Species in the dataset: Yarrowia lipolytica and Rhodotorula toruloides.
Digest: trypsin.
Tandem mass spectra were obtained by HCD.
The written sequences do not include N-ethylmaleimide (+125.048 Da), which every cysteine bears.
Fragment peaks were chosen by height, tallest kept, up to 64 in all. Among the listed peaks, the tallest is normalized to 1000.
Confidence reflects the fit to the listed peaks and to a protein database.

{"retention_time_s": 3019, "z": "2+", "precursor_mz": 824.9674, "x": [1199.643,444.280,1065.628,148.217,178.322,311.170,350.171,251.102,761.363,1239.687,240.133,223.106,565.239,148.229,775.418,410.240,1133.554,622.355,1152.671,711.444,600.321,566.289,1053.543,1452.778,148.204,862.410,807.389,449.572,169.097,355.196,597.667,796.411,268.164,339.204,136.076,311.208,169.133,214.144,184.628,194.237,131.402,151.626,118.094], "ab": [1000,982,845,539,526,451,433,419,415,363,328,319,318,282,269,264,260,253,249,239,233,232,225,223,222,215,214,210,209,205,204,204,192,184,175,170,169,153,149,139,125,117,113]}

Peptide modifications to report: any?
No, there is none to report.

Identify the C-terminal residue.
Lysine, symbol K.

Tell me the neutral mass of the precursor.
It comes to 1647.920 Da, via (m/z − 1.00728) × 2.

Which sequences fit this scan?
VPAAASSPVASPAVPTVK
Confidence: secure
Next best: none in contention

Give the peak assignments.
169.133 (a(2)); 240.133 (int. PAA); 268.164 (b(3)); 311.170 (int. PAAA); 311.208 (a(4)); 339.204 (b(4)); 355.196 (int. SPVA); 410.240 (b(5)); 444.280 (y(4)); 566.289 (b(7)-18); 711.444 (y(7)); 775.418 (y(17)^2); 1065.628 (y(11)); 1152.671 (y(12)); 1239.687 (y(13)); 1452.778 (y(16))

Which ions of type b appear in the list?
b3, b4 and b5.